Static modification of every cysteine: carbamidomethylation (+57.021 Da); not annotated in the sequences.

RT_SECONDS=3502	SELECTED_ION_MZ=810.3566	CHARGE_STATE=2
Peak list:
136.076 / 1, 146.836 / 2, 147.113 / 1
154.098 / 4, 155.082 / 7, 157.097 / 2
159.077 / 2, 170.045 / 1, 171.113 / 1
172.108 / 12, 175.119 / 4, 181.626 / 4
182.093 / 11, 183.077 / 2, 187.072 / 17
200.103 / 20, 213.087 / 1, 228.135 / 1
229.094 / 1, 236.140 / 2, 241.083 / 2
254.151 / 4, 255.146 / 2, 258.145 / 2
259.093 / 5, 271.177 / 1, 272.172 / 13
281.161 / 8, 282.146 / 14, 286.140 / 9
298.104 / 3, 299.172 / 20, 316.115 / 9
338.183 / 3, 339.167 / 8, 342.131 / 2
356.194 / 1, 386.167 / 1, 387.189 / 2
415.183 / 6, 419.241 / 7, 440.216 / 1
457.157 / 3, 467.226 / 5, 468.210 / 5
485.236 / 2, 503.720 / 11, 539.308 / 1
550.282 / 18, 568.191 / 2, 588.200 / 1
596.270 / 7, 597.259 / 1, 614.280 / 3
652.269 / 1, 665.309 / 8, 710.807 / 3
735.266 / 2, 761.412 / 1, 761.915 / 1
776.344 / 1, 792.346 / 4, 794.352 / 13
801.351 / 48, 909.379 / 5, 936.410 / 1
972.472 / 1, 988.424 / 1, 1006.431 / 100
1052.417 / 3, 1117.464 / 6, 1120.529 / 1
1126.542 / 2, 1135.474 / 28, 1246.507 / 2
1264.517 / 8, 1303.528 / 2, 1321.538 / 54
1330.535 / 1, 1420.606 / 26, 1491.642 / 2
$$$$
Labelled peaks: 175.12 y1 +R, 272.17 y2 +P, 419.24 y3 +F, 550.28 y4 +M, 665.31 y5 +D, 794.35 y6 +E, 909.38 y7 +D, 1006.43 y8 +P, 503.72 y8(2+), 1135.47 y9 +E, 1264.52 y10 +E, 1321.54 y11 +G, 1420.61 y12 +V, 710.81 y12(2+), 1491.64 y13 +A, 200.10 b2 +QA, 299.17 b3 +V, 356.19 b4 +G, 485.24 b5 +E, 614.28 b6 +E, 255.15 y2-NH3, 776.34 y6-H2O, 988.42 y8-H2O, 1117.46 y9-H2O, 1246.51 y10-H2O, 1303.53 y11-H2O, 652.27 y11-H2O(2+), 182.09 b2-H2O, 183.08 b2-NH3, 281.16 b3-H2O, 282.15 b3-NH3, 338.18 b4-H2O, 339.17 b4-NH3, 467.23 b5-H2O, 468.21 b5-NH3, 596.27 b6-H2O, 597.26 b6-NH3, 1052.42 b10-H2O, 1330.54 b12-H2O, 172.11 a2, 271.18 a3, 801.35 p-H2O(2+), 157.10 internal VG, 159.08 internal GE-CO, 171.11 internal AV, 187.07 internal GE, 213.09 internal PD, 228.14 internal AVG, 241.08 internal EE-H2O, 259.09 internal EE, 286.14 internal VGE, 298.10 internal GEE-H2O, 316.12 internal GEE, 342.13 internal EPD, 415.18 internal VGEE, 457.16 internal PDED, 588.20 internal PDEDM, 735.27 internal PDEDMF
Shortlist:
  QAVGEEPDEDMFPR | 99%
Mods: none; Formula: C68H102N18O26S; Mass error: +3.3 ppm; Matched intensity: 92%; Bond coverage: 13 of 13; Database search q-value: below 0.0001; Precursor neutral mass: 1618.699 Da

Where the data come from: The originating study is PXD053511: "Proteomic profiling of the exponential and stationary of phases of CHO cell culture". The sample comes from Cricetulus griseus. The sample: strain: CHO-K1GS (non-antibody producing); material: cell pellet; medium: CD FortiCHO with 4 mM L-glutamine; treatment: cycloheximide before harvest; dose: 100 µg/ml for 5 min; time: 96 h (exponential phase). Enzyme used for proteolysis: trypsin. Instrument: Orbitrap Eclipse; fragmentation: HCD.